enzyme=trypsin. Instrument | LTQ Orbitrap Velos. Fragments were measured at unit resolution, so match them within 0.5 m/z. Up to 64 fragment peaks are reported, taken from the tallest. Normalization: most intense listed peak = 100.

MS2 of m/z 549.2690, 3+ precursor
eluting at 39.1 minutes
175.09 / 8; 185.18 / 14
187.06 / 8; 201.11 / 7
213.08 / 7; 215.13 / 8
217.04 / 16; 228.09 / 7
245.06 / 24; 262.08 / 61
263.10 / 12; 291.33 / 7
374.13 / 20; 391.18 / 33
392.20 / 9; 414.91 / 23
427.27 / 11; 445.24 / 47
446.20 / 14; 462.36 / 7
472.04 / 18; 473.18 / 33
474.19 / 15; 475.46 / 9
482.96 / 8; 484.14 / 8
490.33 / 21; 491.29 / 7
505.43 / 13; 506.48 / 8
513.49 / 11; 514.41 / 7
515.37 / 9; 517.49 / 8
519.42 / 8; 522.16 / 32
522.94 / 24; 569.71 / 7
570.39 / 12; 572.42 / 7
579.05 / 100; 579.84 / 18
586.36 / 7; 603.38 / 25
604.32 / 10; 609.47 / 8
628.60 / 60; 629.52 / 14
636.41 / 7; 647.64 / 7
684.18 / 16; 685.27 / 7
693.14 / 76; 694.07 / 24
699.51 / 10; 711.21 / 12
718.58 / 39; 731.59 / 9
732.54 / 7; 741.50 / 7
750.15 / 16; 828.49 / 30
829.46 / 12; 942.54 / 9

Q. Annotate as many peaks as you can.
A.
828.49: y7
414.91: y7 2+
942.54: y8
472.04: y8 2+
579.05: y10 2+
628.60: y11 2+
750.15: y13 2+
391.18: b3
490.33: b4
262.08: b2 or y2
513.49: b9-H2O 2+ or y9-H2O 2+
522.16: y9 2+ or b9 2+
603.38: y5 or b5
693.14: y12 2+ or b12 2+
491.29: b4 isotope
829.46: y7 isotope

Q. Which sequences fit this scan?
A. FNEVITNPQGHFDK (prob. 0.99)

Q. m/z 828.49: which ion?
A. The peak at m/z 828.49 is assigned to y7, which represents the last 7 residues (PQGHFDK), charge 1+.

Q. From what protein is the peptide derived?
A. C1q domain-containing protein (JEQ12_010128, A0A836D9E9), residues 137 to 150 (other genes whose proteins hold it: 1).